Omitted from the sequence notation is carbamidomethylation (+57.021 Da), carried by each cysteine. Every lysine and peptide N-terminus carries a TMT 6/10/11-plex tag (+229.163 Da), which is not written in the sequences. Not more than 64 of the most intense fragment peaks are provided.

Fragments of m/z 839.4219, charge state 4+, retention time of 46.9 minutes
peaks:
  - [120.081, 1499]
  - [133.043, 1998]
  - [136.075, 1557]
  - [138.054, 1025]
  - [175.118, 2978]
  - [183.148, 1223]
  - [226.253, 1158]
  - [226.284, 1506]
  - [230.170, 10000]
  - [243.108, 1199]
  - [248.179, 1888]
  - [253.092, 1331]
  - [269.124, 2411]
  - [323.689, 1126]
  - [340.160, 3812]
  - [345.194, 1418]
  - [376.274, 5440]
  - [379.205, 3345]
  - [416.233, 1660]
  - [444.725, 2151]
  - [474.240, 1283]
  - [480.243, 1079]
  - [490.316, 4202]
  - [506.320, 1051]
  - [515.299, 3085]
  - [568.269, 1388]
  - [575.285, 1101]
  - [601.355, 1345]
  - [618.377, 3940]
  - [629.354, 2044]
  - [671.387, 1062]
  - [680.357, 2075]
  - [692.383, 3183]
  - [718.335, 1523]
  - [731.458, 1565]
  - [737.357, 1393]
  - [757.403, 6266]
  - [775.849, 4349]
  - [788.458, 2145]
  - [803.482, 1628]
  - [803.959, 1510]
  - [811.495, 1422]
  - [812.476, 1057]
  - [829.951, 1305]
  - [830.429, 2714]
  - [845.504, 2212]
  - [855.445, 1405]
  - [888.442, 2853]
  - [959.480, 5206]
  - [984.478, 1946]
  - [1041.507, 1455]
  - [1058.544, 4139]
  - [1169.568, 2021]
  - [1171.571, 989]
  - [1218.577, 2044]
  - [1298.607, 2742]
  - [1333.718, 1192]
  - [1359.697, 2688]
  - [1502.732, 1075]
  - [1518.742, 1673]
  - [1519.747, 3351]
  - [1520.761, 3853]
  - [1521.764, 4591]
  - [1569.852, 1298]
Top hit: DAVNQMAVCPGNAVEPLPSNSENLQNK
How sure: 0.99
PTMs: only the fixed ones | Matched intensity: 53% | Backbone bonds with an ion: 16 of 26 | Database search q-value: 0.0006 | Source protein: Multiple PDZ domain protein (MPDZ, O75970) | Location: 1434-1460 | Species: Homo sapiens | Observed mass: 3353.658 Da
Explained peaks:
376.274 → y1
490.316 → y2
618.377 → y3
731.458 → y4
845.504 → y5
1359.697 → y10
680.357 → y10++
1569.852 → y12
345.194 → b1
416.233 → b2
515.299 → b3
629.354 → b4
757.403 → b5
888.442 → b6
959.480 → b7
1058.544 → b8
1218.577 → b9
601.355 → y3-NH3
1041.507 → b8-NH3
1298.607 → b10-NH3
243.108 → internal GNA
269.124 → internal PGN
340.160 → internal PGNA
568.269 → internal PGNAVE
133.043 → immonium C(cam)
230.170 → intact tag

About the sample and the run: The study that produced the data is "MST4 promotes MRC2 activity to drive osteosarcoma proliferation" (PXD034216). The sample derives from Homo sapiens. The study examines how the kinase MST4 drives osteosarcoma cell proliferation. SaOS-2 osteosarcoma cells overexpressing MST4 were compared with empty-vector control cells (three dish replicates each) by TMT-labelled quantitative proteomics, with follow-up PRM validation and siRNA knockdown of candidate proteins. Sample conditions: strain: SaOS-2; material: osteosarcoma cells; tmt mix: MST4 overexpression and empty vector control, three replicates each. enzyme=trypsin. Spectra from Orbitrap Fusion, fragmentation method HCD.